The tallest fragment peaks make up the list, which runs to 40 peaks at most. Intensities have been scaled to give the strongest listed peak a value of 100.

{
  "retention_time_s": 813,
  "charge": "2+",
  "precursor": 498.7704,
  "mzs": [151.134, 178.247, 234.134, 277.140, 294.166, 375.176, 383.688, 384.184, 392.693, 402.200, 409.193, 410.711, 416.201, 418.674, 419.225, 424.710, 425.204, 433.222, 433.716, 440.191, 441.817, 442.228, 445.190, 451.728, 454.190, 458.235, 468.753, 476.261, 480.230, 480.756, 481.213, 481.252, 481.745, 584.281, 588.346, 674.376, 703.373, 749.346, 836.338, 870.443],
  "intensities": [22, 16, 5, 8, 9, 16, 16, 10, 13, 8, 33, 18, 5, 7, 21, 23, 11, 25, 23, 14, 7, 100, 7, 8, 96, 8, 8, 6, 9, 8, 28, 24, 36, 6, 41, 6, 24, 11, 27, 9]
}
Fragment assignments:
| m/z | ion |
|---|---|
| 588.346 | y6 |
| 703.373 | y7 |
| 294.166 | b2 |
| 409.193 | b3 |
| 458.235 | y5-17 |
| 277.140 | b2-17 |
Best candidate: HRDLSRAAA
Confidence in the match: 0.80
Close rivals: HRDRSNVL 0.15
Another sequence also explains some of the peaks.
Observed mass: 995.526 Da

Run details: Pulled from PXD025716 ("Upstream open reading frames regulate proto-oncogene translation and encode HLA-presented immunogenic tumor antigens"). The biological source of the sample is Homo sapiens. Sample conditions: material: CD34-enriched hematopoietic progenitor cells from mobilized blood; clinical group: benign (no hematological malignancy); extract: HLA class I peptides (W6/32 immunoaffinity); method: nano-LC-MS/MS, Orbitrap Fusion Lumos, CID, positive. Digestion protocol: none (no protease). The technique used to fragment the peptides was CID.